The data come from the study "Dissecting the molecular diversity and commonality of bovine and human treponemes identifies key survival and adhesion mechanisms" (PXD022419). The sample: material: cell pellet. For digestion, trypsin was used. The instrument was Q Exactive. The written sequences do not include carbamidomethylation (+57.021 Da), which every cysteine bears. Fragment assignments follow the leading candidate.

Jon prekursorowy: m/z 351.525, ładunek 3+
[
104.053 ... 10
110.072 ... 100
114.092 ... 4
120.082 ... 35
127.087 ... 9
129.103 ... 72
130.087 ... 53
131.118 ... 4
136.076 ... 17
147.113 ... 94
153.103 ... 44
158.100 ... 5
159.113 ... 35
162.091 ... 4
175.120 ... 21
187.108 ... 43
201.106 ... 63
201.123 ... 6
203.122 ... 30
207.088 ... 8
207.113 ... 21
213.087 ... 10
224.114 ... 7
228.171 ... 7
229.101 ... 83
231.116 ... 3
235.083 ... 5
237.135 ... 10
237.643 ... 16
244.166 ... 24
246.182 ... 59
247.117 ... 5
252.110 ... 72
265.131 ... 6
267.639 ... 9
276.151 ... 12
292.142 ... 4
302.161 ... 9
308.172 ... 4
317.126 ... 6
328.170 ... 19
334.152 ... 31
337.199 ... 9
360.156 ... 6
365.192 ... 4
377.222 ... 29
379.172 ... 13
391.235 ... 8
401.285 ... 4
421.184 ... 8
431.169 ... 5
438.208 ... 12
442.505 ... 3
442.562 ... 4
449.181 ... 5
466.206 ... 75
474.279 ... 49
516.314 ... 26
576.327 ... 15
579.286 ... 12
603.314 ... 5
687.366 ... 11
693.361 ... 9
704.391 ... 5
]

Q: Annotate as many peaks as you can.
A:
mz,ion
110.072,imm H
147.113,y1
229.101,PM internal
466.206,b4
129.103,y1-18
252.110,HN internal
201.106,PM-28 internal
246.182,y2
130.087,y1-17
474.279,y4
187.108,a2
334.152,b3-18
203.122,MV-28 internal
377.222,y3
328.170,PMV internal
237.643,y4^2
579.286,b5
438.208,a4
237.135,VH internal
104.053,imm M
228.171,y2-18
224.114,HN-28 internal
449.181,b4-17
365.192,HNI internal
231.116,MV internal

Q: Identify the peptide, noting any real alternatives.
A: DVHNIPMVK (high)

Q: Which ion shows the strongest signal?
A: The peak at m/z 110.072 is the ion imm H, which here means the immonium ion of histidine.

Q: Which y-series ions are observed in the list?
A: y1, y2, y3 and y4.

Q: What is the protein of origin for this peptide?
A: Single Cache domain-containing protein (FUT82_01150, A0AAE6M5X1, Treponema phagedenis), residues 134 to 142.